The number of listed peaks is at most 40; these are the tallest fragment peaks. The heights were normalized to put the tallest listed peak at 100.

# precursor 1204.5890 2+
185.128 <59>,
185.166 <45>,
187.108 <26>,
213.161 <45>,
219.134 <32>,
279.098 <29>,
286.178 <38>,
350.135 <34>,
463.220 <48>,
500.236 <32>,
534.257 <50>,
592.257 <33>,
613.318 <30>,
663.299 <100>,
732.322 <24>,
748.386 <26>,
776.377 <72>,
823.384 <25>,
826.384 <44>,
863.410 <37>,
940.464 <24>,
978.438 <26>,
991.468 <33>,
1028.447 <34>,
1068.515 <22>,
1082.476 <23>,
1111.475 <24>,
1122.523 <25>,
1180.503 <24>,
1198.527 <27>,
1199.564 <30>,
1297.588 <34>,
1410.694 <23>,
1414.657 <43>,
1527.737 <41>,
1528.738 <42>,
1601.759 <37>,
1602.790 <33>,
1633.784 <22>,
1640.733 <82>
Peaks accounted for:
185.128  b2
219.134  y2
286.178  internal-SVV
350.135  internal-YDA
463.220  b4
534.257  b5
663.299  b6
748.386  a7
776.377  b7
863.410  b8
991.468  b9
1122.523  b10
1527.737  y14-H2O
1528.738  y14-NH3
1601.759  b14
Sequences that fit:
  ALYDAELSQMQTHISDTSVVLS, 90%
Chemical formula: C103H166N26O38S; Monoisotopic mass: 2407.1577 Da; Error: +2.4 ppm; Bond coverage: 10 of 21; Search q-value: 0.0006; Measured neutral mass: 2407.163 Da; Specificity: one end was not made by the enzyme; Order not fixed by the main ion series: A1-L2, Y3-D4, Q11-I14, S15-V20, L21-S22

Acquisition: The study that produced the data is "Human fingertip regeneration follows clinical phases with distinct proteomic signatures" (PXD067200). Sampled organism(s): Homo sapiens. The digesting enzyme was trypsin. What were the spectra measured on? Q Exactive HF.